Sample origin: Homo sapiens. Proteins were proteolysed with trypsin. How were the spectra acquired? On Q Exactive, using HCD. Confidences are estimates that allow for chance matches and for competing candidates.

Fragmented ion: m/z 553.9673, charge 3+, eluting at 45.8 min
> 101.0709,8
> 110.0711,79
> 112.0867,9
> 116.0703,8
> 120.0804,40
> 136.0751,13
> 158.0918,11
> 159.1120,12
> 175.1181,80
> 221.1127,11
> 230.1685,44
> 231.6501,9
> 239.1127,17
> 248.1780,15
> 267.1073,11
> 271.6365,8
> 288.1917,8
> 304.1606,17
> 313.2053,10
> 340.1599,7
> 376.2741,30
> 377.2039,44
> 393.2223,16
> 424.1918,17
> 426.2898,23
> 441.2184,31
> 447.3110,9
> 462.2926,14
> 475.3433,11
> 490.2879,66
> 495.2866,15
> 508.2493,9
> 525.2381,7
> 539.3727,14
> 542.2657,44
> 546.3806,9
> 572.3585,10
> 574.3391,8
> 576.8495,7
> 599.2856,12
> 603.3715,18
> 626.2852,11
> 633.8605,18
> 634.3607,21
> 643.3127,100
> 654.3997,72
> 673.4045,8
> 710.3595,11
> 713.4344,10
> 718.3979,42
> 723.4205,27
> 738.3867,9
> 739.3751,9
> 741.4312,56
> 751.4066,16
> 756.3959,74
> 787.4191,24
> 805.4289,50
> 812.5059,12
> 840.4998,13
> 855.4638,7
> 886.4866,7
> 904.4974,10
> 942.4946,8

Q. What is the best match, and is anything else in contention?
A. [+229.1629]-M[+15.9949]LLDSVLTTHER
Assignment confidence: 99%
Close rivals: none

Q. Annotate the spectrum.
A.
imm(H): 110.0711
imm(R-NH3): 112.0867
y1-NH3: 158.0918
y1: 175.1181
y3(2+): 221.1127
cleaved tag: 230.1685
internal-TH: 239.1127
internal-HE: 267.1073
y4(2+): 271.6365
y2: 304.1606
internal-TTH: 340.1599
b1: 377.2039
y3-NH3: 424.1918
b2-CH4SO: 426.2898
y3: 441.2184
a2: 462.2926
b2: 490.2879
y4-NH3: 525.2381
b3-CH4SO: 539.3727
y4: 542.2657
b3: 603.3715
y5-NH3: 626.2852
y5: 643.3127
b4-CH4SO: 654.3997
b4: 718.3979
y6-H2O: 738.3867
y6-NH3: 739.3751
b5-CH4SO: 741.4312
y6: 756.3959
b5-H2O: 787.4191
b5: 805.4289
b6-CH4SO: 840.4998
y7: 855.4638
b6-H2O: 886.4866
b6: 904.4974
y8: 942.4946